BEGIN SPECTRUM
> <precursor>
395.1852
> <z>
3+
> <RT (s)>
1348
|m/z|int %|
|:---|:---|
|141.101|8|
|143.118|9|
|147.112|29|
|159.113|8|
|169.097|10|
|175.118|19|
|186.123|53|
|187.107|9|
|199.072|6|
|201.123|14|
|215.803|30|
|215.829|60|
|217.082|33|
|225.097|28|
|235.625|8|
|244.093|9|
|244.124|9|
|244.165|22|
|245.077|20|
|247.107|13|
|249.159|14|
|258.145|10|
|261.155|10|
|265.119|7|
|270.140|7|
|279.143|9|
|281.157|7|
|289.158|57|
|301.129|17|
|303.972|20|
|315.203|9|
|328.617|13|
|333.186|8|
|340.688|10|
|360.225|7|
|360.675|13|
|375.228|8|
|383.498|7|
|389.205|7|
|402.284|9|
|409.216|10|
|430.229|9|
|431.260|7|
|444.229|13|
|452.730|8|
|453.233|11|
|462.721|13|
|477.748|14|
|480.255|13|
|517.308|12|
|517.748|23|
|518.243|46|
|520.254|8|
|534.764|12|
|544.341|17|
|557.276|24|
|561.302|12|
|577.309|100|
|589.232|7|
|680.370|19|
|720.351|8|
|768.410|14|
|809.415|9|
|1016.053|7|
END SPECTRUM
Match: MQDEYDRVK
Probability: 99%
Modified residues: none
Mass error: -0.1 ppm
Intensity explained: 16%
Bonds covered: 6 of 8
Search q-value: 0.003
Taxon: Bos taurus
Precursor neutral mass: 1182.534 Da
Order not shown by the fragments: M1-Q2, R7-V8
Labelled peaks: 147.112 [y1], 402.284 [y3], 517.308 [y4], 680.370 [y5], 340.688 [y5++], 809.415 [y6], 462.721 [y7++], 517.748 [y8-H2O++], 518.243 [y8-NH3++]

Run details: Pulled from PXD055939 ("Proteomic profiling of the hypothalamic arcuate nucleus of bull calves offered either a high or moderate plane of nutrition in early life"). Material from Bos taurus was analysed. The sample was digested using trypsin. Precursors were fragmented using HCD; instrument: Q Exactive HF.